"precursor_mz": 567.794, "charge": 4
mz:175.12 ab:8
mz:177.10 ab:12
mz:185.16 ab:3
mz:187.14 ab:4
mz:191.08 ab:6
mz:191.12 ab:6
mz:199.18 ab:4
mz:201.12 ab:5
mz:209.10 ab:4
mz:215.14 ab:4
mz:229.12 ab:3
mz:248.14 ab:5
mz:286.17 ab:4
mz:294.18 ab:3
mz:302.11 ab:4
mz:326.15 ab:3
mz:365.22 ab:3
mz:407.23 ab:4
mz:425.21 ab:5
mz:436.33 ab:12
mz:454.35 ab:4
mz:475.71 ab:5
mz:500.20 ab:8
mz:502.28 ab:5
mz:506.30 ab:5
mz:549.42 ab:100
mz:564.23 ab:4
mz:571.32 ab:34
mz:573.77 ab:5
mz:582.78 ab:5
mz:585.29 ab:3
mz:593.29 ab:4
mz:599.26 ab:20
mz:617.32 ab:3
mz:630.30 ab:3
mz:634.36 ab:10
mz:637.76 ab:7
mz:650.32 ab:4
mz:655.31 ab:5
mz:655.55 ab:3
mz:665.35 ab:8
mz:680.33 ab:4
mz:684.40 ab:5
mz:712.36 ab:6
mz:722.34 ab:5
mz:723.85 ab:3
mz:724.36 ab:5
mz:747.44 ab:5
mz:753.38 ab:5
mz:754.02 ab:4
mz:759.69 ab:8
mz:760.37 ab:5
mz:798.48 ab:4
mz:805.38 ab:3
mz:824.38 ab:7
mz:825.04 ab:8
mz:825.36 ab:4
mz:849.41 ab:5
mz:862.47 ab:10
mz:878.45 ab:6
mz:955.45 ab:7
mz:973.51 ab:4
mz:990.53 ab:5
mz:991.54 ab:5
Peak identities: 177.10 [a_1] | 248.14 [a_2] | 294.18 [y_2] | 365.22 [y_3] | 475.71 [b_8^2] | 502.28 [y_4] | 573.77 [b_10-H2O^2] | 582.78 [b_10^2] | 665.35 [y_5] | 680.33 [b_6-H2O] | 878.45 [y_7] | 991.54 [y_8]
Peptide: (cam)-FAHIDGDHLTLLNVYHAFK (0.10); or FAH(cam)IDGDHLTLLNVYHAFK (0.10); or FAHIDGDH(cam)LTLLNVYHAFK (0.10); or anything else (0.70)
Observed mass: 2267.147 Da

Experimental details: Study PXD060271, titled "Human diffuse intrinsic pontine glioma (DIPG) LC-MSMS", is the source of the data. Sample origin: Homo sapiens. Enzyme: trypsin. Mass spectrometer Q Exactive HF, fragmentation HCD.